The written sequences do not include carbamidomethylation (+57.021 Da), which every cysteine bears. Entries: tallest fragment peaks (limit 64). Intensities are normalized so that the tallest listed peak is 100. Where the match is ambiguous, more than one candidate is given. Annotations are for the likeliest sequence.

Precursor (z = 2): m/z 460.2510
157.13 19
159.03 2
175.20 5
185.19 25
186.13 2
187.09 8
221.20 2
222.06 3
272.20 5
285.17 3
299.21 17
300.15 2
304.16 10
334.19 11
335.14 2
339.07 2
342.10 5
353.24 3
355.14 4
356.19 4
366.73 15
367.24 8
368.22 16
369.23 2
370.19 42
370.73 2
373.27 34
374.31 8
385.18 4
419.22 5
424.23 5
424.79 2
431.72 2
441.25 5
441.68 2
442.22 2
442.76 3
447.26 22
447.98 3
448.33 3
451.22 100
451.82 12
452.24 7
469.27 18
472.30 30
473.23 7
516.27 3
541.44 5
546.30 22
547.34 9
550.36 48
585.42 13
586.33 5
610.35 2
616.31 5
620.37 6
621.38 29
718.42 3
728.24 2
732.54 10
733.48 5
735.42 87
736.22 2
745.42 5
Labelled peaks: 175.20 is y1 +R, 304.16 is y2 +E, 550.36 is y4 +VF, 621.38 is y5 +A, 735.42 is y6 +N, 368.22 is y6^2+, 185.19 is b2 +AL, 299.21 is b3 +N, 370.19 is b4 +A, 469.27 is b5 +V, 616.31 is b6 +F, 745.42 is b7 +E, 718.42 is y6-NH3, 353.24 is b4-NH3, 157.13 is a2 or y1-H2O, 736.22 is y6 isotope
Ranked matches:
1. ALNAVFER: 0.99
Calculated monoisotopic mass: 918.4923 Da
Bonds covered: 6 of 7
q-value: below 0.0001
Precursor neutral mass: 918.487 Da
Order not shown by the fragments: A1-L2

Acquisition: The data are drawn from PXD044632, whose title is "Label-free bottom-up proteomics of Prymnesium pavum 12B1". The sample comes from Prymnesium parvum. The sample: strain: 12B1; material: lyophilized cell pellet; extract: tryptic peptides (urea/SDS lysate). The peptides result from digestion with trypsin. Data were collected with CID fragmentation on Orbitrap Fusion. The fragment scans are low resolution (about ±0.5 m/z).